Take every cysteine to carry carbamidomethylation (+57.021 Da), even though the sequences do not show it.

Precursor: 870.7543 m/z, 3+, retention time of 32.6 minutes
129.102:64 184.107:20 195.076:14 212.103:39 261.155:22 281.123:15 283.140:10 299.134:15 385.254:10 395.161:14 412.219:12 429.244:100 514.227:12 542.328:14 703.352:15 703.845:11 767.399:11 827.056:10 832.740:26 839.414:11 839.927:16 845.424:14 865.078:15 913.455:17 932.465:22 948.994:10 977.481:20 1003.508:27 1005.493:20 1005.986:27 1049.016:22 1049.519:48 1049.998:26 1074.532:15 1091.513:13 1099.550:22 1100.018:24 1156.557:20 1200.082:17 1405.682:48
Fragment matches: 429.244 = y4, 129.102 = y1-H2O, 1049.519 = y22++ 13C, 1405.682 = y14, 212.103 = b2, 1005.986 = y21++ 13C, 1003.508 = y10, 832.740 = y26+++, 261.155 = y2, 932.465 = y9, 1049.016 = y22++, 1099.550 = y23++, 1005.493 = y21++, 184.107 = a2, 1156.557 = y24++, 1200.082 = y25++, 281.123 = b3-H2O, 299.134 = b3, 1074.532 = y11, 703.352 = y14++, 865.078 = prec-NH3+++, 195.076 = b2-NH3, 845.424 = y8, 542.328 = y5, 395.161 = b4-H2O, 1091.513 = b23++, 412.219 = y4-NH3, 514.227 = b5, 767.399 = y15++, 839.414 = y17++, 283.140 = int. PAN
Likeliest peptide: NPSNTSGGAFGSKPSFAASSSELPANK [99%]
PTMs: none
Calculated mass: 2609.2358 Da
Intensity explained: 84%
Bonds covered: 16 of 26
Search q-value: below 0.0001
From protein: RNA helicase (ddx-19, Q22308)
Neutral mass: 2609.241 Da
Order taken from the database: G7-F10, G11-S12, P14-F16, S20-E22, P24-A25, N26-K27

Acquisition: The sample material stems from Caenorhabditis elegans. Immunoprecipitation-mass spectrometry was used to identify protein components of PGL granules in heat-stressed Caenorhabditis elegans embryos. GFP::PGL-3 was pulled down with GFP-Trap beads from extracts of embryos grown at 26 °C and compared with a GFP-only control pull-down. Sample details: material: embryos; treatment: heat stress (26 °C); extract: GFP-Trap immunoprecipitation. Protein cleavage by trypsin. The instrument was Orbitrap Exploris 480, and the fragmentation method was HCD.